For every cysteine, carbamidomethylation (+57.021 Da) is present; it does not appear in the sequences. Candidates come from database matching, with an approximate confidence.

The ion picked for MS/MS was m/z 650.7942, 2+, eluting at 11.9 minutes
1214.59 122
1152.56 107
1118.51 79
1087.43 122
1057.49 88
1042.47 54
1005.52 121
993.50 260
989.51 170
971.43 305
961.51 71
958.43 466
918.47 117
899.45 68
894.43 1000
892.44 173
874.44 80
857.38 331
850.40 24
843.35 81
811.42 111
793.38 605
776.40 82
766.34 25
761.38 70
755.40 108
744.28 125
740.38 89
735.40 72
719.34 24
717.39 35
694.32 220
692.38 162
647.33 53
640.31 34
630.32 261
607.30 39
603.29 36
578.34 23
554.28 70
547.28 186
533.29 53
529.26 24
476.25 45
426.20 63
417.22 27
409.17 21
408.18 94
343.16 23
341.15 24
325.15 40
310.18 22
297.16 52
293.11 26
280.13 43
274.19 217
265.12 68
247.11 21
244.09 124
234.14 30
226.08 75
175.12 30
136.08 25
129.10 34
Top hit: ENVTYM[Oxidation]ASDVR
Confidence: firm
Molecular formula: C53H85N15O21S | Mass error: -2.1 ppm | Matched intensity: 54% | Backbone bonds with an ion: 8 of 10 | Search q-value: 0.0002
Fragment annotation:
  894.43 y8-CH4SO
  793.38 y7-CH4SO
  958.43 y8
  857.38 y7
  630.32 y6-CH4SO
  993.50 y9-CH4SO
  694.32 y6
  274.19 y2
  547.28 y5
  244.09 b2
  1057.49 y9
  226.08 b2-H2O
  426.20 b4-H2O
  476.25 y4
  325.15 b3-H2O
  175.12 y1
  136.08 immonium Y
  343.16 b3

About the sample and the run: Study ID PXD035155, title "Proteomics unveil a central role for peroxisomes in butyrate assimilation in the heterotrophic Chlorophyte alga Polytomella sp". The material is from Polytomella sp. SAG 198.80. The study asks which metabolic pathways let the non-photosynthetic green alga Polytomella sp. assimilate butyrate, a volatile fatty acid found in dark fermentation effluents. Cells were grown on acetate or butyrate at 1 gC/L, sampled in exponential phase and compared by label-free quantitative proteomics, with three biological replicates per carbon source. Experimental condition: strain: SAG 198.80; material: cells; medium: HAP medium with acetate (1 gC/L); time: exponential growth phase. For digestion, trypsin was used. Tandem mass spectra were obtained on Q Exactive HF.